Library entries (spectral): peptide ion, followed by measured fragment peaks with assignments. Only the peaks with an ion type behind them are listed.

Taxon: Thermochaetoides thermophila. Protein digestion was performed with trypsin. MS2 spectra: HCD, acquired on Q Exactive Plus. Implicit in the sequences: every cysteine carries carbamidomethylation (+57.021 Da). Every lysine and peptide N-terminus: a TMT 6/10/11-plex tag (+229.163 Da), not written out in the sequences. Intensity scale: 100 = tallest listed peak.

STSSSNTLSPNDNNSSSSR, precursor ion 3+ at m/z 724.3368
175.118 → 4 = y1
201.122 → 3 = int(LS)
212.102 → 4 = int(PN)
262.149 → 2 = y2
327.129 → 3 = int(PND)
349.181 → 3 = y3
418.248 → 2 = b2
436.212 → 5 = y4
505.279 → 6 = b3
523.245 → 10 = y5
530.717 → 6 = y10-NH3 2+
539.229 → 30 = y10 2+
574.235 → 3 = y11-NH3 2+
574.302 → 5 = b4-H2O
582.745 → 7 = y11 2+
592.313 → 13 = b4
637.287 → 7 = y6
651.348 → 3 = a5
661.335 → 6 = b5-H2O
679.345 → 19 = b5
751.330 → 24 = y7
765.393 → 3 = a6
793.387 → 40 = b6
866.357 → 17 = y8
866.441 → 7 = a7
876.424 → 25 = b7-H2O
894.435 → 50 = b7
963.375 → 5 = y9-NH3
979.519 → 4 = a8
980.401 → 22 = y9
989.510 → 4 = b8-H2O
1007.516 → 20 = b8
1059.439 → 4 = y10-H2O
1060.428 → 10 = y10-NH3
1066.555 → 4 = a9
1076.539 → 6 = b9-H2O
1077.451 → 100 = y10
1094.550 → 20 = b9
1146.480 → 4 = y11-H2O
1147.460 → 8 = y11-NH3
1164.484 → 55 = y11
1277.570 → 8 = y12
Certainty: 99%

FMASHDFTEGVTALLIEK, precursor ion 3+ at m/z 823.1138
110.071 → 8 = imm. H
230.169 → 13 = tag ion
286.175 → 5 = int(TAL)
288.118 → 5 = int(TEG)
376.274 → 33 = y1
402.206 → 8 = b5 2+
435.185 → 3 = int(FTEG)
450.714 → 4 = b6-H2O 2+
459.719 → 60 = b6 2+
487.306 → 4 = y2-H2O
505.317 → 62 = y2
508.279 → 4 = b2
533.253 → 28 = b7 2+
574.772 → 37 = b8-H2O 2+
579.315 → 8 = b3
583.776 → 19 = b8 2+
618.400 → 77 = y3
639.293 → 16 = b9-H2O 2+
648.297 → 25 = b9 2+
666.345 → 18 = b4
667.804 → 16 = b10-H2O 2+
676.809 → 100 = b10 2+
726.343 → 29 = b11 2+
731.485 → 71 = y4
767.861 → 70 = b12-H2O 2+
776.868 → 13 = b12 2+
803.383 → 23 = b13-H2O 2+
812.384 → 16 = b13 2+
812.886 → 19 = b13 2+ iso1
844.567 → 43 = y5
868.928 → 5 = b14 2+
869.431 → 6 = b14 2+ iso1
915.604 → 27 = y6
918.431 → 21 = b6
1016.653 → 46 = y7
1065.498 → 11 = b7
1115.722 → 6 = y8
1172.741 → 13 = y9
1295.589 → 5 = b9
1301.780 → 8 = y10
1352.605 → 5 = b10
1353.615 → 6 = b10 iso1
1402.831 → 4 = y11
1451.676 → 3 = b11
Certainty: 99%

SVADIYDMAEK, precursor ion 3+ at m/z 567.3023
104.053 → 15 = imm. M
136.075 → 44 = imm. Y
175.090 → 2 = int(MA-CO)
201.086 → 2 = int(AE)
203.085 → 2 = int(MA)
219.079 → 5 = int(DM-CO)
230.170 → 11 = tag ion
244.156 → 2 = y2-H2O 2+
247.074 → 4 = int(DM)
251.102 → 2 = int(YD-CO)
279.097 → 17 = int(YD)
317.201 → 2 = b1
376.275 → 41 = y1
392.180 → 3 = int(DIY)
416.269 → 5 = b2
487.307 → 13 = b3
505.317 → 63 = y2
558.343 → 3 = y3-H2O
576.354 → 58 = y3
602.333 → 100 = b4
687.421 → 4 = a5
707.395 → 19 = y4
715.417 → 72 = b5
804.409 → 2 = y5-H2O
822.422 → 21 = y5
878.481 → 7 = b6
985.483 → 3 = y6
993.507 → 61 = b7
1124.542 → 2 = b8
Certainty: 99%